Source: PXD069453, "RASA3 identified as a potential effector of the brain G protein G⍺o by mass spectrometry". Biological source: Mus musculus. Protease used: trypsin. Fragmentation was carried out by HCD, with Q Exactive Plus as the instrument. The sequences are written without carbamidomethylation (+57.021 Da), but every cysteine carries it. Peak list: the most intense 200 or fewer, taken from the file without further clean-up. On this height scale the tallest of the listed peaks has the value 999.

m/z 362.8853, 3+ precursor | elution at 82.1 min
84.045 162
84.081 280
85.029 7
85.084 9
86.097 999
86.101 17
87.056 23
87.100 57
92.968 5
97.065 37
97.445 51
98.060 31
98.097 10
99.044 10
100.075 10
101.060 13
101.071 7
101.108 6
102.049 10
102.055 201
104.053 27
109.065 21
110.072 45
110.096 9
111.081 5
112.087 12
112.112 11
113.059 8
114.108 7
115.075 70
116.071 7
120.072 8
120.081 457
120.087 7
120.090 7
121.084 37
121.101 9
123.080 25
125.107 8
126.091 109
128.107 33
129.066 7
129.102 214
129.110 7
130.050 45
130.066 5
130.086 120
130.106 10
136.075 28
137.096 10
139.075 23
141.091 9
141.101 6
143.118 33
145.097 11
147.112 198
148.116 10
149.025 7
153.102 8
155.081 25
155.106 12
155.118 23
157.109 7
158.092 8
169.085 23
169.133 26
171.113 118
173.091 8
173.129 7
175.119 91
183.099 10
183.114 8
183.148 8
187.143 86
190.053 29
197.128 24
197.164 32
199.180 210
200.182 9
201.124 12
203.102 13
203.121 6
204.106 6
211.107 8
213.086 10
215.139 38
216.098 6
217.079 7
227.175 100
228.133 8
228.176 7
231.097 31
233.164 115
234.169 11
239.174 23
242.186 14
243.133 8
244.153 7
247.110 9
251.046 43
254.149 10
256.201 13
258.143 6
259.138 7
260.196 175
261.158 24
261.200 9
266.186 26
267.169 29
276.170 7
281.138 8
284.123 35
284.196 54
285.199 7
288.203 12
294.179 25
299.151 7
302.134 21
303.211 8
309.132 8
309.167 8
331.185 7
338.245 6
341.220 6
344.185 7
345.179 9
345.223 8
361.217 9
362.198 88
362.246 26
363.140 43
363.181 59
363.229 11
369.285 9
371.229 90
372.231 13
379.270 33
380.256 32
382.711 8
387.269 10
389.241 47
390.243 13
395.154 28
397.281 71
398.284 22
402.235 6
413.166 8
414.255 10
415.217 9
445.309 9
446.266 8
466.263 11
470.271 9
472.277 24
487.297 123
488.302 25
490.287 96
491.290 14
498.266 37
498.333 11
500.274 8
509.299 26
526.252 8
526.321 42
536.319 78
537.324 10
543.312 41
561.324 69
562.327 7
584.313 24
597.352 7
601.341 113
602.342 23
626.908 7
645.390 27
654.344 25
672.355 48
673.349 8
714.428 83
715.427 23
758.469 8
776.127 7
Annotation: 147.112 y1 +K, 260.196 y2 +L, 389.241 y3 +E, 490.287 y4 +T, 561.324 y5 +A, 171.113 b1 +[+42.0106]-K, 284.196 b2 +L, 397.281 b3 +L, 526.321 b4 +E, 129.102 y1-H2O, 130.086 y1-NH3, 242.186 y2-H2O, 371.229 y3-H2O, 472.277 y4-H2O, 543.312 y5-H2O, 672.355 y6-H2O, 266.186 b2-H2O, 267.169 b2-NH3, 379.270 b3-H2O, 380.256 b3-NH3, 509.299 b4-NH3, 143.118 a1, 256.201 a2, 369.285 a3, 284.123 internal EAT-H2O, 302.134 internal EAT, 415.217 internal LEAT, 84.045 imm(E-H2O), 84.081 imm(K-NH3), 86.097 imm(L/I), 101.108 imm(K), 102.055 imm(E), 85.084 imm(K-NH3) 13C, 87.100 imm(L/I) 13C, 148.116 y1 13C, 261.200 y2 13C, 285.199 b2 13C, 372.231 y3-H2O 13C, 390.243 y3 13C, 398.284 b3 13C, 491.290 y4 13C, 562.327 y5 13C
Leading candidate: [+42.0106]-KLLEATELK 90%
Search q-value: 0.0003
From protein: Spectrin alpha chain, non-erythrocytic 1 (Sptan1, P16546)
Location: 662-670
Taxon: Mus musculus
Precursor neutral mass: 1085.634 Da